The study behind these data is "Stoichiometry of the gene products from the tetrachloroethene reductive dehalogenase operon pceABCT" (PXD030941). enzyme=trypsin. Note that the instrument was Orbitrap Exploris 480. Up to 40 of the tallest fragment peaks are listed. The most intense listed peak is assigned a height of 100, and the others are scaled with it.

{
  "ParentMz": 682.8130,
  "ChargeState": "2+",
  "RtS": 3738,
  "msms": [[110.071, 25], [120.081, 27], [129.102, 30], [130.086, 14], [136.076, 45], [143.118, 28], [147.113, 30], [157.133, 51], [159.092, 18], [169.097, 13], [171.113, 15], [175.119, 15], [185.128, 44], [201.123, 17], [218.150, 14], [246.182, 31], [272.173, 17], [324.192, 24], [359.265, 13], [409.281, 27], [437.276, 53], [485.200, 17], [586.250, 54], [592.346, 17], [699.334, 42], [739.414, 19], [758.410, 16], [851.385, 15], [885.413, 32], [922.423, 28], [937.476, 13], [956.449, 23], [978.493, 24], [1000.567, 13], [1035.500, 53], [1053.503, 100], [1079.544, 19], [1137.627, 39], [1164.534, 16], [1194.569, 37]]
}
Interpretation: EAYDM(+15.99)FGIQFK
Posterior probability: 0.90
Intensity explained: 19% | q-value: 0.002 | Measured neutral mass: 1363.611 Da
Interpreted peaks:
m/z 120.08: imm F
m/z 129.10: y1-H2O
m/z 130.09: y1-NH3
m/z 136.08: imm Y
m/z 147.11: y1
m/z 592.35: y5
m/z 739.41: y6
m/z 937.48: y8-CH4SO
m/z 1164.53: y9
Probable co-eluting peptide: AVDTGYWHLFR (2+), giving b2 171.11, y1 175.12, y5 758.41, y7 978.49, y8 1079.54, y9 1194.57